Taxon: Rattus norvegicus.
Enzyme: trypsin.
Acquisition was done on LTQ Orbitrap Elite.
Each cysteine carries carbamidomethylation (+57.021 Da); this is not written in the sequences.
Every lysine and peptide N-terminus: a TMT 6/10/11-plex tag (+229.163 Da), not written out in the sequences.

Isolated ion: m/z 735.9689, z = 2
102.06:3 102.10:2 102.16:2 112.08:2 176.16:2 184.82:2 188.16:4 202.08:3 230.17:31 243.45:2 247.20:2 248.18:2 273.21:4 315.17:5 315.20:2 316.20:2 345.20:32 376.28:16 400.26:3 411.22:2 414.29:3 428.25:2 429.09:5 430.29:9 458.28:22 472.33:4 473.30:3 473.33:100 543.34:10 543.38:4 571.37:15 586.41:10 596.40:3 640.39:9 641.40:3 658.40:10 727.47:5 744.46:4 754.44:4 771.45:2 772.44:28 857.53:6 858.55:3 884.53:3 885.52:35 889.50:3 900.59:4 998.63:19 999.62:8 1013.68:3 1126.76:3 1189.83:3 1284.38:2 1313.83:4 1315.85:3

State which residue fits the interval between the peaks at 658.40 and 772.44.
The residue matching the gap of 114.04 is asparagine (N), residue mass 114.04.

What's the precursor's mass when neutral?
From (m/z − 1.00728) × 2 we get 1469.923 Da.

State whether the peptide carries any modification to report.
Modifications to report: none.

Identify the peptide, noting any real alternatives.
DILSNLIPK
How sure: confident

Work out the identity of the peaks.
202.08 [int. SN]; 230.17 [whole tag]; 315.17 [int. LSN]; 345.20 [b1]; 376.28 [y1]; 428.25 [int. ILSN]; 430.29 [a2]; 458.28 [b2]; 473.33 [y2]; 543.38 [a3]; 571.37 [b3]; 586.41 [y3]; 640.39 [b4-H2O]; 658.40 [b4]; 772.44 [b5]; 857.53 [a6]; 885.52 [b6]

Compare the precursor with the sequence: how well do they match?
That is an error of +0.6 ppm, since the calculated m/z is 735.9684.

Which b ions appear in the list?
b1, b2, b3, b4, b5 and b6.

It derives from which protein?
Citrate synthase, mitochondrial (Cs, Q8VHF5), residues 35 to 43; number of other genes with the same peptide: 1.

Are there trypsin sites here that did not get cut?
Missed sites: 0.